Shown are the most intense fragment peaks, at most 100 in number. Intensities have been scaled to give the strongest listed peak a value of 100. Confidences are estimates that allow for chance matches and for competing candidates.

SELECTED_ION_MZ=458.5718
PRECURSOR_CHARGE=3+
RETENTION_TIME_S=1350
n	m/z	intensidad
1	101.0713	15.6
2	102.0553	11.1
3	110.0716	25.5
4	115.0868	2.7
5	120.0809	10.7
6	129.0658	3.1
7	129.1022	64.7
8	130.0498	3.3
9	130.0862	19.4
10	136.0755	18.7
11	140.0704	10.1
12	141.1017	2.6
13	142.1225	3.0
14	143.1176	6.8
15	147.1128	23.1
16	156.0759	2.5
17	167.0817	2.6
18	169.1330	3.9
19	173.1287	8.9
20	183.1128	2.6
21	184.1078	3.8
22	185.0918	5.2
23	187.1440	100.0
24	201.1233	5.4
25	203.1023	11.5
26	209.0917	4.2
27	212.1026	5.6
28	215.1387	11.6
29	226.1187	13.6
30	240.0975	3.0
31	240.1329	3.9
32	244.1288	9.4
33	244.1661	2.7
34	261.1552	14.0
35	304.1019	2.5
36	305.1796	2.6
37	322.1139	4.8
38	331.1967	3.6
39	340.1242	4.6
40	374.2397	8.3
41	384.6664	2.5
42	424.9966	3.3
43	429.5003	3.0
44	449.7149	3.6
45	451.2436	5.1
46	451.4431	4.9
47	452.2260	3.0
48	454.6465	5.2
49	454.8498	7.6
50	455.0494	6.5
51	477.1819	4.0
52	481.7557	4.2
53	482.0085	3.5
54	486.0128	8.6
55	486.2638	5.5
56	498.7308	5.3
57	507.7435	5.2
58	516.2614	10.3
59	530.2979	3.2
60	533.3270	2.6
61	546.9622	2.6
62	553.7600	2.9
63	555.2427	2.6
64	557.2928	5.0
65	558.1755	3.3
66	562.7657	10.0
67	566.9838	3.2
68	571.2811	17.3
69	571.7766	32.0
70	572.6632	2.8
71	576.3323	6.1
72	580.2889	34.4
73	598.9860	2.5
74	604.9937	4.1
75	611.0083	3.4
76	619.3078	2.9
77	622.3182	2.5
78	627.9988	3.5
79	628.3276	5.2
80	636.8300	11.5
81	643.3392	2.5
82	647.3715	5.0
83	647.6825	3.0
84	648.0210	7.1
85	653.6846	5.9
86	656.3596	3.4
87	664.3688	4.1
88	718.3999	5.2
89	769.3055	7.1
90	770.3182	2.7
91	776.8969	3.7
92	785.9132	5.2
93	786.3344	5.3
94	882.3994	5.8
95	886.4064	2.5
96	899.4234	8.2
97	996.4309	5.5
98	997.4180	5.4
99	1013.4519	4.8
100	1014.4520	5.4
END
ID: TLQQEREDLNK
How sure: firm, 99%
Modifications: none | Calculated monoisotopic mass: 1372.6947 Da | Precursor error: -0.8 ppm | Explained intensity: 48% | Bond coverage: 7 of 10 | Source protein: Serine/threonine-protein kinase MRCK alpha (CDC42BPA, Q5VT25) | Location: 539-549 | Observed mass: 1372.694 Da
Fragment matches: 187.1440 is a2, 129.1022 is y1-18, 580.2889 is y9^2+, 571.7766 is y9-17^2+, 147.1128 is y1, 130.0862 is y1-17, 571.2811 is y9-18^2+, 101.0713 is imm(Q), 261.1552 is y2, 215.1387 is b2, 636.8300 is y10^2+, 102.0553 is imm(E), 516.2614 is y8^2+, 244.1288 is y2-17, 374.2397 is y3, 507.7435 is y8-17^2+, 452.2260 is y7^2+

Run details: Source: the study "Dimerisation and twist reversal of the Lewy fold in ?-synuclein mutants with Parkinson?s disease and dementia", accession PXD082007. The origin of the sample is Homo sapiens. The sample: material: brain; extract: sarkosyl-insoluble fraction; clinical group: Parkinson's disease; method: label-free LC-MS/MS, Q Exactive Plus. Enzymatic digestion was performed using trypsin. The peptide ions were fragmented by HCD.